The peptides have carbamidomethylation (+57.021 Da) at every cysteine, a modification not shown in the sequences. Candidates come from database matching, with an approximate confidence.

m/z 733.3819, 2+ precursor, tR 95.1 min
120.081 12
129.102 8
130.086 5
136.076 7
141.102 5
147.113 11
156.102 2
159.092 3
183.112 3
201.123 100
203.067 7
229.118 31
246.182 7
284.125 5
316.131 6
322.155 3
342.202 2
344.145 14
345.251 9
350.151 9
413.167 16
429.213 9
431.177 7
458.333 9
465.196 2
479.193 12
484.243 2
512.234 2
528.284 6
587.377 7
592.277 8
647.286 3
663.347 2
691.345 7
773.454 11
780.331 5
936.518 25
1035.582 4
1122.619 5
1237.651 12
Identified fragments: {"y1-H2O": 129.10, "y1-NH3": 130.09, "immonium Y": 136.08, "y1": 147.11, "immonium W": 159.09, "a2": 201.12, "int. DS": 203.07, "b2": 229.12, "y2": 246.18, "int. WE": 316.13, "int. YW-CO": 322.16, "int. ELV": 342.20, "b3": 344.15, "y3": 345.25, "int. YW": 350.15, "b4-H2O": 413.17, "int. WEL": 429.21, "b4": 431.18, "y4": 458.33, "int. DSVY": 465.20, "int. YWE": 479.19, "b5-H2O": 512.23, "int. WELV": 528.28, "y5": 587.38, "int. YWEL": 592.28, "y6": 773.45, "y7": 936.52, "y8": 1035.58, "y9": 1122.62, "y10": 1237.65}
Proposed sequence: DIDSVYWELVVK (near certain)
Modifications: none | Chemical formula: C69H104N14O21 | Mass error: -0.5 ppm | Share of listed intensity explained: 88% | Residues whose order the peaks leave open: D1-I2

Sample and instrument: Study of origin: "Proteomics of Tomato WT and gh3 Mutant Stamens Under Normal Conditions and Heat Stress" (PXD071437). Species: Solanum lycopersicum. The peptides come from proteins digested with trypsin. Recorded on Q Exactive.